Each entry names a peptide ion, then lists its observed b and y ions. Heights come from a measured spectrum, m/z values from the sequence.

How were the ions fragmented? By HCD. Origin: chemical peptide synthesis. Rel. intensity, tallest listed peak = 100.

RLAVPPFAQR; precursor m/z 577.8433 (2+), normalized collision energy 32
[175.12,78] <y1> | [269.18,22] <b5^2> | [341.23,11] <b3> |
[358.20,22] <y6^2> | [440.30,78] <b4> | [618.34,11] <y5> |
[715.39,100] <y6> | [781.47,33] <b7> | [814.46,22] <y7> |
[852.51,44] <b8> | [885.49,44] <y8> | [980.57,33] <b9> |
[998.58,67] <y9>

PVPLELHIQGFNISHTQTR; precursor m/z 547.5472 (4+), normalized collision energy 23
[197.13,14] <b2> | [551.29,2] <y14^3> | [632.00,1] <y16^3> |
[644.82,1] <y11^2> | [664.35,100] <y17^3> | [697.38,2] <y18^3> |
[701.37,1] <y12^2> | [769.89,1] <y13^2>

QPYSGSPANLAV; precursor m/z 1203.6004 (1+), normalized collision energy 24
[584.34,100] <y6> | [620.27,22] <b6> | [671.37,14] <y7> |
[728.39,11] <y8> | [815.43,19] <y9> | [902.40,14] <b9> |
[978.49,17] <y10> | [1015.48,42] <b10> | [1075.54,8] <y11> |
[1086.52,42] <b11>

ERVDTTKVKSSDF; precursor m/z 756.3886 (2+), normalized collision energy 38
[166.09,17] <y1> | [281.11,18] <y2> | [286.15,12] <b2> |
[456.25,50] <y8^2> | [465.26,21] <b8^2> | [500.25,47] <b4> |
[529.30,21] <b9^2> | [572.82,27] <b10^2> | [583.27,46] <y5> |
[616.34,17] <b11^2> | [673.85,38] <b12^2> | [702.34,37] <b6> |
[830.44,100] <b7> | [911.48,30] <y8> | [929.51,49] <b8> |
[1012.53,10] <y9> | [1057.60,18] <b9>

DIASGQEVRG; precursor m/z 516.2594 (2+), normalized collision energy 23
[229.12,65] <b2> | [232.14,8] <y2> | [300.16,33] <b3> |
[323.17,2] <y6^2> | [331.21,5] <y3> | [366.69,3] <y7^2> |
[387.19,10] <b4> | [402.20,39] <y8^2> | [444.21,1] <b5> |
[458.75,2] <y9^2> | [460.25,8] <y4> | [478.74,3] <b9^2> |
[572.27,2] <b6> | [588.31,8] <y5> | [645.33,32] <y6> |
[701.31,1] <b7> | [732.36,60] <y7> | [800.38,2] <b8> |
[803.40,100] <y8>

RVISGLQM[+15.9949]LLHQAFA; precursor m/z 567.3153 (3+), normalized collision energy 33
[237.12,29] <y2> | [313.70,6] <b6^2> | [369.26,5] <b3> |
[377.73,4] <b7^2> | [451.25,18] <b8^2> | [507.79,6] <b9^2> |
[513.31,45] <b5> | [573.28,5] <y5> | [626.40,28] <b6> |
[632.86,32] <b11^2> | [696.89,76] <b12^2> | [732.41,100] <b13^2> |
[754.46,15] <b7> | [901.49,8] <b8> | [946.48,13] <y8> |
[1127.66,13] <b10>

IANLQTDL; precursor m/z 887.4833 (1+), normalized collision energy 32
[132.10,3] <y1> | [185.13,13] <b2> | [247.13,6] <y2> |
[299.17,100] <b3> | [348.18,4] <y3> | [412.26,26] <b4> |
[476.24,7] <y4> | [540.31,6] <b5> | [589.32,2] <y5> |
[641.36,2] <b6> | [756.39,3] <b7>

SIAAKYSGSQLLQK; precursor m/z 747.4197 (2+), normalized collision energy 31
[147.11,21] <y1> | [201.12,50] <b2> | [272.16,76] <b3> |
[275.17,25] <y2> | [343.20,26] <b4> | [388.26,19] <y3> |
[501.34,7] <y4> | [553.80,3] <b11^2> | [576.32,23] <y10^2> |
[611.84,21] <y11^2> | [629.40,3] <y5> | [634.36,23] <b6> |
[647.36,43] <y12^2> | [716.43,2] <y6> | [721.39,10] <b7> |
[773.45,22] <y7> | [860.48,61] <y8> | [993.50,17] <b10> |
[1023.55,100] <y9> | [1106.58,11] <b11> | [1151.64,31] <y10> |
[1219.67,15] <b12> | [1222.68,17] <y11> | [1293.72,15] <y12>

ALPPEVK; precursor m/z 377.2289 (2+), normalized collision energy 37
[147.11,25] <y1> | [185.13,15] <b2> | [236.64,7] <y4^2> |
[246.18,73] <y2> | [285.17,17] <y5^2> | [375.22,11] <y3> |
[472.28,100] <y4> | [569.33,65] <y5>

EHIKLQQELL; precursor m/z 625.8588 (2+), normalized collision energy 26
[132.10,9] <y1> | [245.19,33] <y2> | [267.11,49] <b2> |
[374.23,4] <y3> | [375.22,3] <b6^2> | [380.19,31] <b3> |
[439.25,13] <b7^2> | [502.29,7] <y4> | [503.77,97] <b8^2> |
[508.29,6] <b4> | [560.31,100] <b9^2> | [561.34,14] <y9^2> |
[621.37,10] <b5> | [630.35,5] <y5> | [743.43,3] <y6> |
[749.43,17] <b6> | [871.52,23] <y7> | [877.49,14] <b7> |
[984.61,30] <y8> | [1006.53,30] <b8> | [1119.62,5] <b9>

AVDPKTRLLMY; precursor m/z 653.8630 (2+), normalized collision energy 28
[171.11,9] <b2> | [182.08,8] <y1> | [286.14,10] <b3> |
[313.12,7] <y2> | [441.26,2] <b8^2> | [462.77,2] <y7^2> |
[497.81,6] <b9^2> | [511.29,100] <b5> | [563.33,11] <b10^2> |
[568.81,15] <y9^2> | [618.34,2] <y10^2> | [695.39,2] <y5> |
[796.44,10] <y6> | [881.52,2] <b8> | [924.53,4] <y7> |
[994.60,5] <b9> | [1021.59,24] <y8> | [1125.64,2] <b10> |
[1136.61,9] <y9>

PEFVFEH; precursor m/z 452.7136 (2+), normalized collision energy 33
[156.08,100] <y1> | [227.10,43] <b2> | [285.12,23] <y2> |
[374.17,20] <b3> | [432.19,33] <y3> | [473.24,5] <b4> |
[531.26,11] <y4> | [678.32,22] <y5> | [807.37,16] <y6>

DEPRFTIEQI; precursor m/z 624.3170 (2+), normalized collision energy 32
[132.10,65] <y1> | [245.08,46] <b2> | [260.16,26] <y2> |
[373.68,4] <b6^2> | [389.20,4] <y3> | [430.22,6] <b7^2> |
[494.74,6] <b8^2> | [498.23,11] <b4> | [502.29,15] <y4> |
[746.35,49] <b6> | [859.43,81] <b7> | [988.47,100] <b8> |
[1003.56,25] <y8> | [1116.53,30] <b9>

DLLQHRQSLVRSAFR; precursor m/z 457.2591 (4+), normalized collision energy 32
[175.12,3] <y1> | [229.12,6] <b2> | [407.24,5] <y10^3> |
[452.93,16] <y11^3> | [468.27,2] <y8^2> | [480.26,2] <y4> |
[495.61,36] <y12^3> | [532.30,4] <y9^2> | [533.31,100] <y13^3> |
[571.00,4] <y14^3>